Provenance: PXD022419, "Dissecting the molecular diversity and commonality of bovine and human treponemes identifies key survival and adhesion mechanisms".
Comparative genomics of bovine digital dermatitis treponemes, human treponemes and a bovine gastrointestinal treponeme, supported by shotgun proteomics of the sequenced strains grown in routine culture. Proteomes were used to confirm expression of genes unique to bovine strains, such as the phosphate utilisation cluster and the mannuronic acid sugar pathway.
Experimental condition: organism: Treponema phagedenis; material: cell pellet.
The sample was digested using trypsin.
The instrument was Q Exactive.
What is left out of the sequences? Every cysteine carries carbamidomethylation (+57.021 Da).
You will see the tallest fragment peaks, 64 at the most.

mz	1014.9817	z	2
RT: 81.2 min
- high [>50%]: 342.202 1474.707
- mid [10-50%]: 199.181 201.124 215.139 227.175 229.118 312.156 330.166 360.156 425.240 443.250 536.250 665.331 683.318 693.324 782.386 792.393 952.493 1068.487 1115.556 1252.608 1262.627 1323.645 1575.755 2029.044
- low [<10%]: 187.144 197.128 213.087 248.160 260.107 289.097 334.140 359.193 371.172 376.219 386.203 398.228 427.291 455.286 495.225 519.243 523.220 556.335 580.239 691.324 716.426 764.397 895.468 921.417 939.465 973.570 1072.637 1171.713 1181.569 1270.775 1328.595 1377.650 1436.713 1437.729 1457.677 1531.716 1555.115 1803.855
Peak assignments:
519.243  y4
691.324  y6
921.417  y8
1068.487  y9
1181.569  y10
1252.608  y11
1323.645  y12
334.140  b3
386.203  y3-H2O
Proposed peptides:
#1 EGFMQIAAIFTETADQEK - 90%
PTMs: none; Calculated mass: 2027.9510 Da; Bonds covered: 8 of 17; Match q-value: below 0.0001; Order not shown by the fragments: E1-F3, M4-I6, T11-E12, T13-A14, D15-K18
Looks chimeric with: LIDITPDFYGLVFCQTK, 2+, precursor 1015.52. Ions: b2 227.175, y2 248.160, b3 342.202, y3 376.219, b4 455.286, y4 536.250, b5 556.335, y5 683.318, y6 782.386, y7 895.468, y8 952.493, y9 1115.556, y10 1262.627, y11 1377.650, y12 1474.707, y13 1575.755, y15 1803.855